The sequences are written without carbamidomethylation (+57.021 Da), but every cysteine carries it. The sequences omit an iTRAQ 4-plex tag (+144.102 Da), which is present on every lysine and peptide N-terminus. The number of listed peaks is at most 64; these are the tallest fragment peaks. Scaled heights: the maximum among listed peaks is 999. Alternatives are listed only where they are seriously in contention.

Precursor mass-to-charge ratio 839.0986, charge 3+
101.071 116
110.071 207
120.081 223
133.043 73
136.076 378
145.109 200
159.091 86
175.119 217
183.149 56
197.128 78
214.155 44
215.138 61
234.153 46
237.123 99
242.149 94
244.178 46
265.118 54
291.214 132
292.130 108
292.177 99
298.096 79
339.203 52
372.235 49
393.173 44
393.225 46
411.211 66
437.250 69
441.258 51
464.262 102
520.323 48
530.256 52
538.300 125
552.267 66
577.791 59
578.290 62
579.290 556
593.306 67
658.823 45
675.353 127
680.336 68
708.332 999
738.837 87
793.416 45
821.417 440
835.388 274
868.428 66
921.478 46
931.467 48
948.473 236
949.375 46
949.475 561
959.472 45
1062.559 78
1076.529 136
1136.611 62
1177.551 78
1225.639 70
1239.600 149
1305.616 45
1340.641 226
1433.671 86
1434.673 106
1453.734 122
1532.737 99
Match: FTADELQILTYQLCHTYVR
Probability: 50%
Runners-up: FTADELQLLTYQLCHTYVR (confidence 50%)
What each peak is, taking the likeliest candidate: 101.071 is imm Q, 110.071 is imm H, 120.081 is imm F, 133.043 is imm C(cam), 136.076 is imm Y, 145.109 is intact tag, 175.119 is y1, 197.128 is int LT-H2O, 214.155 is int LQ-CO, 215.138 is int LT, 237.123 is int TY-CO, 242.149 is int LQ, 265.118 is int TY, 292.130 is int YQ, 292.177 is b1, 298.096 is int CH, 393.225 is b2, 437.250 is y3, 464.262 is b3, 530.256 is y8-NH3^2+, 538.300 is y4, 579.290 is b4, 675.353 is y5, 680.336 is a5, 708.332 is b5, 793.416 is a6, 821.417 is b6, 835.388 is y6, 921.478 is a7, 931.467 is b7-H2O, 948.473 is y7, 949.475 is b7, 1062.559 is b8, 1076.529 is y8, 1239.600 is y9, 1340.641 is y10, 1453.734 is y11

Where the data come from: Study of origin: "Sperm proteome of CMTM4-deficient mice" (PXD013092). Source organism: Mus musculus. Experimental condition: material: sperm; itraq mix: Cmtm4 knockout and wild type. enzyme=trypsin. Tandem mass spectra were obtained on Q Exactive.